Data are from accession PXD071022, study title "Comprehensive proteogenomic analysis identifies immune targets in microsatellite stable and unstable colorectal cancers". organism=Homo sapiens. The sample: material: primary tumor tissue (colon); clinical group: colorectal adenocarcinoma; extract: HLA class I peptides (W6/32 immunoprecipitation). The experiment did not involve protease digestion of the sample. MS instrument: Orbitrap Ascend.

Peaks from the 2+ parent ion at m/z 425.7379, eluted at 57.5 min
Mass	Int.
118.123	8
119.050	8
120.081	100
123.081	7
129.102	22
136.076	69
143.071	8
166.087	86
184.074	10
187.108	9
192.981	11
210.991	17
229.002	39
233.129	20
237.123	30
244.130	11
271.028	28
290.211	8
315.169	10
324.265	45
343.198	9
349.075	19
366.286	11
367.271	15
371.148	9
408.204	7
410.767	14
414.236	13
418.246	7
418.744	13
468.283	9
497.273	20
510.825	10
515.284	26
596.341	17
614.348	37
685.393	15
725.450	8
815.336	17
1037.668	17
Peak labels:
166.087	y1
237.123	y2
244.130	b2
343.198	b3
414.236	b4
515.284	b5
614.348	b6
685.393	b7
497.273	b5-H2O
596.341	b6-H2O
120.081	imm(F)
Likeliest peptide: KDVATVAF
Confidence in the match: secure, 99%
Modifications: none
Theoretical neutral mass: 849.4596 Da
Bond coverage: 6 of 7
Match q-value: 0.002
Measured neutral mass: 849.461 Da
Order not shown by the fragments: K1-D2